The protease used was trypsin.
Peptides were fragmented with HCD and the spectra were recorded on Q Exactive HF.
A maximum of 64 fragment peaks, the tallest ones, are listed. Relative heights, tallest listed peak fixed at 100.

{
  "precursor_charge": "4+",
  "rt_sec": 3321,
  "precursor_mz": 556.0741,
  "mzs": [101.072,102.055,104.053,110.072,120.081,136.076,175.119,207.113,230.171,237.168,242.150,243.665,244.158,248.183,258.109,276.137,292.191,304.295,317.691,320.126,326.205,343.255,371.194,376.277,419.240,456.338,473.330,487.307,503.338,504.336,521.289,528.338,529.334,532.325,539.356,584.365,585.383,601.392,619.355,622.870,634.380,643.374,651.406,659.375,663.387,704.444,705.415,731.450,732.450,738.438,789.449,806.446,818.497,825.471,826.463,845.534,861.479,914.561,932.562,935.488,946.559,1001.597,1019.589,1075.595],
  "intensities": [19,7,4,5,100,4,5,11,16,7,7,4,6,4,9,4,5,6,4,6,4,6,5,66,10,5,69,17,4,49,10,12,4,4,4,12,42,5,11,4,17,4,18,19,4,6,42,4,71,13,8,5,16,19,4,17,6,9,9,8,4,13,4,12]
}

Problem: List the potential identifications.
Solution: (tmt)-YGALALQEIFDGIQPK(tmt) [confident]

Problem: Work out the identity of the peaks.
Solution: imm Q 101.07; imm E 102.06; imm F 120.08; imm Y 136.08; cleaved tag 230.17; y(2)(2+) 237.17; int(LQ) 242.15; int(QE) 258.11; int(FDG) 320.13; int(LQE) 371.19; y(1) 376.28; y(2) 473.33; b(3) 521.29; y(3)-17 584.37; y(3) 601.39; b(4) 634.38; b(5) 705.42; b(6) 818.50; b(7) 946.56; b(8) 1075.60

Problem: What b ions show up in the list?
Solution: b3, b4, b5, b6, b7 and b8.